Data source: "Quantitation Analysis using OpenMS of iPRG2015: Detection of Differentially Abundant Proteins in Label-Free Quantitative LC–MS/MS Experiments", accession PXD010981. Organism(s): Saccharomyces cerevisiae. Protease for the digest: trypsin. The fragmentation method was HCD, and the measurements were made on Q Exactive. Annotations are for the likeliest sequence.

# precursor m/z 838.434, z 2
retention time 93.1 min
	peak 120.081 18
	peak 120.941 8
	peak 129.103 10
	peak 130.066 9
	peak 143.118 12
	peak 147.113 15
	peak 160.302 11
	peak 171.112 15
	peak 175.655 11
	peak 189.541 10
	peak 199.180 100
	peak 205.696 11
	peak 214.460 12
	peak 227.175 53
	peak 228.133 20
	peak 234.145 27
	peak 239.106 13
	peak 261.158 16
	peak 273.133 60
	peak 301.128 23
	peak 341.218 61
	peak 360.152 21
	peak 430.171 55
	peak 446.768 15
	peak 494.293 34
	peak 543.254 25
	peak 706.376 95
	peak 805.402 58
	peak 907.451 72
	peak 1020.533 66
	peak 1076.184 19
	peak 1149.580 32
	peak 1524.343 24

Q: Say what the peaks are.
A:
147.113 y1
234.145 y2
494.293 y4
706.376 y6
907.451 y8
1020.533 y9
1149.580 y10
227.175 b2
341.218 b3
129.103 y1-H2O
199.180 a2
228.133 internal IN
261.158 internal FL
273.133 internal NW-CO
301.128 internal NW
360.152 internal PDF
430.171 internal NWE
543.254 internal INWE
120.081 immonium F

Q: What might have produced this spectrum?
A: IINWEISNPDFLSK
Confidence: 99%
Close rivals: nothing close